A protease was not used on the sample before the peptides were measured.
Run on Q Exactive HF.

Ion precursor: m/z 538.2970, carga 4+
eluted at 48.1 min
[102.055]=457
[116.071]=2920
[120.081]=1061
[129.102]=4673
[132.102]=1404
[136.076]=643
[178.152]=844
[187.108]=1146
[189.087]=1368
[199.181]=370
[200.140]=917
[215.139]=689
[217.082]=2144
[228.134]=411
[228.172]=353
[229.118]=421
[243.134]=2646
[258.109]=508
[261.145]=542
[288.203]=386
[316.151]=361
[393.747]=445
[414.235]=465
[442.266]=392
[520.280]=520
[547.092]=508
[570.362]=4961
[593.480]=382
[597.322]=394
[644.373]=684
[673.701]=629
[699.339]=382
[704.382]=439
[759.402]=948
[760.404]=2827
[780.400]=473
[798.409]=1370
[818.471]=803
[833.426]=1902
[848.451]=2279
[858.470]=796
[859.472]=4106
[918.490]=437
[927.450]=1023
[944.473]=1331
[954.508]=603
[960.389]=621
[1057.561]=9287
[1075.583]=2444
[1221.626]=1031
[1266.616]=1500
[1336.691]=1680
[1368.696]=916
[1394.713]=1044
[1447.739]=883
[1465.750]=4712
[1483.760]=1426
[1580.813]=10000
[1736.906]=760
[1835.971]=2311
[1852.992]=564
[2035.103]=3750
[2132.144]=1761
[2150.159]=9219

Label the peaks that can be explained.
- 116.071: y1+
- 120.081: imm F
- 129.102: b2++
- 136.076: imm Y
- 187.108: y2+
- 228.172: b4++
- 414.235: int. DVKA
- 442.266: int. KVVD
- 570.362: b5+
- 918.490: b15++
- 1075.583: prec++
- 1336.691: y11+
- 1465.750: y12-H2O+
- 1483.760: y12+
- 1580.813: y13+
- 1736.906: b14+
- 1835.971: b15+
- 2035.103: b17+
- 2150.159: prec+

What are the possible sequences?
{"KKVVDPFSKKDWYDVKAP": "secure, 99%"}

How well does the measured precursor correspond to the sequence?
The calculated m/z equals 538.2966; accordingly, the error equals +0.8 ppm.